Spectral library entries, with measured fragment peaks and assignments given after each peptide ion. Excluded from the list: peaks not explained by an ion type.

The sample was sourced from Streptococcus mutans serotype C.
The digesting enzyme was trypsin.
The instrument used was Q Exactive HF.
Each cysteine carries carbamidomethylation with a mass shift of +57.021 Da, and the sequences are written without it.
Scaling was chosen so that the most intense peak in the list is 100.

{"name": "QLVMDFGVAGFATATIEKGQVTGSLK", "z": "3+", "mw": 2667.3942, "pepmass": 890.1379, "peaks": [[187.14, 88, "internal-TI-CO"], [197.13, 92, "internal-TI-H2O"], [214.15, 100, "a2"], [215.14, 19, "internal-TI"], [224.14, 21, "b2-H2O"], [225.12, 17, "b2-NH3"], [242.15, 74, "b2"], [320.12, 23, "internal-DFG"], [323.21, 26, "b3-H2O"], [324.19, 62, "b3-NH3"], [341.22, 91, "b3"], [505.29, 27, "y5"], [569.28, 27, "b5-H2O"], [570.26, 24, "b5-NH3"], [789.44, 65, "y8"], [854.46, 54, "y17(2+)"], [872.43, 20, "b8-H2O"], [917.52, 24, "y9"], [968.03, 23, "y20(2+)"], [1046.57, 68, "y10"], [1099.07, 20, "y22(2+)"], [1159.66, 20, "y11"], [1260.70, 61, "y12"], [1331.74, 52, "y13"], [1432.77, 63, "y14"], [1503.81, 80, "y15"], [1707.92, 49, "y17"]]}
Conf.: 99%

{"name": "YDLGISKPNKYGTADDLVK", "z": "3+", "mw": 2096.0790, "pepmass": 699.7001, "peaks": [[147.11, 33, "y1"], [171.11, 18, "internal-LG"], [173.13, 33, "internal-IS-CO"], [201.12, 39, "internal-IS"], [216.13, 65, "internal-SK"], [246.18, 18, "y2"], [251.10, 57, "a2"], [279.10, 100, "b2"], [286.14, 17, "internal-DLG"], [340.20, 14, "internal-KPN"], [449.20, 20, "b4"], [474.29, 15, "y4"], [660.84, 34, "y12(2+)"], [761.40, 12, "y7"], [818.41, 68, "y8"], [853.46, 45, "y16(2+)"], [910.00, 14, "y17(2+)"], [967.51, 14, "y18(2+)"], [981.48, 54, "y9"], [1320.68, 90, "y12"]]}
Conf.: 99%

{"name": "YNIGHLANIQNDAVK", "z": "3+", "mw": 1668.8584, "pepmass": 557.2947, "peaks": [[129.10, 28, "y1-H2O"], [130.09, 10, "y1-NH3"], [136.08, 100, "imm. Y"], [147.11, 17, "y1"], [195.09, 7, "internal-GH"], [246.18, 6, "y2"], [261.09, 7, "b2-NH3"], [278.11, 10, "b2"], [308.17, 7, "internal-IGH"], [546.29, 8, "y5"], [657.32, 8, "y6-NH3"], [674.35, 18, "y6"], [883.43, 6, "b8"], [972.51, 7, "y9"], [1085.58, 6, "y10"]]}
Conf.: 99%

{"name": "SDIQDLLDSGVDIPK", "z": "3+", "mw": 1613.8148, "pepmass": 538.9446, "peaks": [[129.10, 18, "y1-H2O"], [130.09, 3, "y1-NH3"], [147.11, 12, "y1"], [175.07, 18, "a2"], [185.06, 3, "b2-H2O"], [201.12, 24, "internal-DI-CO"], [203.07, 14, "b2"], [226.15, 14, "y2-H2O"], [229.12, 20, "internal-DI"], [242.15, 12, "internal-IQ"], [244.09, 17, "internal-QD"], [244.17, 100, "y2"], [272.12, 10, "internal-GVD"], [298.14, 3, "b3-H2O"], [316.15, 16, "b3"], [357.18, 25, "internal-DIQ"], [357.25, 11, "y3"], [359.15, 14, "internal-DSGV"], [444.20, 4, "b4"], [472.27, 11, "y4"], [541.23, 11, "b5-H2O"], [542.22, 8, "b5-NH3"], [559.23, 27, "b5"], [571.35, 5, "y5"], [628.37, 20, "y6"], [644.32, 8, "a6"], [654.31, 8, "b6-H2O"], [672.32, 10, "b6"], [715.39, 19, "y7"], [812.41, 5, "y8-H2O"], [830.42, 33, "y8"], [925.50, 3, "y9-H2O"], [943.51, 3, "y9"]]}
Conf.: 99%